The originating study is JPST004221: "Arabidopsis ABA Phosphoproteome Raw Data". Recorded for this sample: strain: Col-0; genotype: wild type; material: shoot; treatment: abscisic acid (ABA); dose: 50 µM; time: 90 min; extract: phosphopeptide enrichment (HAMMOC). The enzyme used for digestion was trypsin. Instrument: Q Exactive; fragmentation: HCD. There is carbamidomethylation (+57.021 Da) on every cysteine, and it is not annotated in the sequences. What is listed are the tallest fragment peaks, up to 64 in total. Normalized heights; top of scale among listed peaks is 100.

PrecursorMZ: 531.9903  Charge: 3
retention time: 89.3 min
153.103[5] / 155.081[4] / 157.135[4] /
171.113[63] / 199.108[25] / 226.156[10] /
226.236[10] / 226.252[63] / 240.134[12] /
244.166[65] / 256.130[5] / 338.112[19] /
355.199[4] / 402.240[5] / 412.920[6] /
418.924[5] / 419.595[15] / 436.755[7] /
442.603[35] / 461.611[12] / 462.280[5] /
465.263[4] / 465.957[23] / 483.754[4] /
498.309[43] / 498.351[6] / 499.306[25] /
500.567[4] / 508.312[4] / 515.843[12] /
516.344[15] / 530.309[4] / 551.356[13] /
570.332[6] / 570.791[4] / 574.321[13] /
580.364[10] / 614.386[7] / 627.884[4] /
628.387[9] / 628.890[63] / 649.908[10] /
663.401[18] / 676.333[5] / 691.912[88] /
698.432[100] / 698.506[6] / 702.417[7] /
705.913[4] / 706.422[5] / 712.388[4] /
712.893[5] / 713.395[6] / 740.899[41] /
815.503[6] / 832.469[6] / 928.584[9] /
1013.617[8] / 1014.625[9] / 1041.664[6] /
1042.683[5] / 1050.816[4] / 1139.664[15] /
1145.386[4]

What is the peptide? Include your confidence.
TPPASVLLLKAAGVEK (prob. 0.99)

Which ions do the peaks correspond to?
171.113 a2, 199.108 b2, 256.130 PAS internal, 355.199 PASV internal, 465.957 y14 3+, 498.309 y15 3+, 574.321 y6, 614.386 y12 2+, 649.908 y13 2+, 698.432 y14 2+, 702.417 y7, 815.503 y8, 928.584 y9, 1041.664 y10